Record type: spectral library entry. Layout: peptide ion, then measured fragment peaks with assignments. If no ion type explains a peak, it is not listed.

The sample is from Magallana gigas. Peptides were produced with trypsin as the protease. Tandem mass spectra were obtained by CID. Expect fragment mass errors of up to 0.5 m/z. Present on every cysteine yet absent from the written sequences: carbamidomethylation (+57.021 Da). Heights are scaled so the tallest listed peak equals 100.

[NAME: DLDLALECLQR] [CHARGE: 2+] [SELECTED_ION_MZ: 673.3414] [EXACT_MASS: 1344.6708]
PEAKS
229.16 ... 9 [b2]
303.22 ... 22 [y2]
344.23 ... 33 [b3]
416.29 ... 14 [y3]
429.26 ... 9 [a4]
457.28 ... 20 [b4]
510.29 ... 11 [b5-H2O]
528.22 ... 62 [b5]
529.17 ... 10 [b5 13C]
559.49 ... 32 [y9^2+]
576.26 ... 56 [y4]
577.33 ... 9 [y4 13C]
641.45 ... 89 [b6]
642.46 ... 16 [b6 13C]
664.53 ... 89 [p-H2O^2+]
705.37 ... 91 [y5]
706.34 ... 21 [y5 13C]
770.38 ... 41 [b7]
771.35 ... 10 [b7 13C]
818.40 ... 100 [y6]
819.39 ... 20 [y6 13C]
889.47 ... 65 [y7]
890.52 ... 18 [y7 13C]
930.45 ... 11 [b8]
1043.37 ... 33 [b9]
1044.42 ... 13 [b9 13C]
1099.61 ... 19 [y9-H2O]
1100.62 ... 13 [y9-H2O 13C]
1171.52 ... 24 [b10]
1172.49 ... 15 [b10 13C]
Confidence: near certain